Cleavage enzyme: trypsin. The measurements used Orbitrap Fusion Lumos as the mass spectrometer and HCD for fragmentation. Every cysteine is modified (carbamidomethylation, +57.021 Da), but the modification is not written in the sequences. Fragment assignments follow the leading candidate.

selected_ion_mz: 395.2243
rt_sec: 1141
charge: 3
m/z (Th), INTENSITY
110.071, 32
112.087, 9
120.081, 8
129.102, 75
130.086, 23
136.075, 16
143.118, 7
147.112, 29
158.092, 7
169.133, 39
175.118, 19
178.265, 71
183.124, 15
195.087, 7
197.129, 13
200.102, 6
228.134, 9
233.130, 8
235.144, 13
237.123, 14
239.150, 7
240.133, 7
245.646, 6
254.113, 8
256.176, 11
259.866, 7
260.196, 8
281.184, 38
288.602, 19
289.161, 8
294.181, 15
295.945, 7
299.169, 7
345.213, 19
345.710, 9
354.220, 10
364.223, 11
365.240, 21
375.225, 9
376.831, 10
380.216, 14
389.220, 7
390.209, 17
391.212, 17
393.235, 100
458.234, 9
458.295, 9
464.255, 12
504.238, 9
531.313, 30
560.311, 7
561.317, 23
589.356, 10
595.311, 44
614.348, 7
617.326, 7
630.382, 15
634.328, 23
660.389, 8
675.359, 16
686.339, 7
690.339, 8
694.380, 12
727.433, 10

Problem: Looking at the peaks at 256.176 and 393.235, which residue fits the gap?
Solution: The gap is 137.059, which matches histidine (H), residue mass 137.059.

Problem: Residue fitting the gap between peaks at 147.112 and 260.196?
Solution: The gap is 113.084, which matches leucine or isoleucine (L/I), residue mass 113.084.

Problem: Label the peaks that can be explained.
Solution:
- y1+, 147.112
- y2+, 260.196
- y5+, 595.311
- y6+, 694.380
- b2+, 256.176
- b3+, 393.235
- b4++, 245.646
- b5+, 589.356
- b7++, 389.220
- y1-H2O+, 129.102
- y1-NH3+, 130.086
- y3-NH3+, 390.209
- y5-CH4SO+, 531.313
- y6-CH4SO+, 630.382
- y7-CH4SO+, 727.433
- b2-NH3+, 239.150
- b2-NH3++, 120.081
- b3-H2O+, 375.225
- b7-H2O++, 380.216
- a3+, 365.240
- H immonium, 110.071
- R-NH3 immonium, 112.087

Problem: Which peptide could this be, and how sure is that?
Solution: RVHPVSTM(+15.99)IK
Est. probability: 99%

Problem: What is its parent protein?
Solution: L-lactate dehydrogenase (LDHA, A0A2I3LGL2, Papio anubis), residues 298 to 307.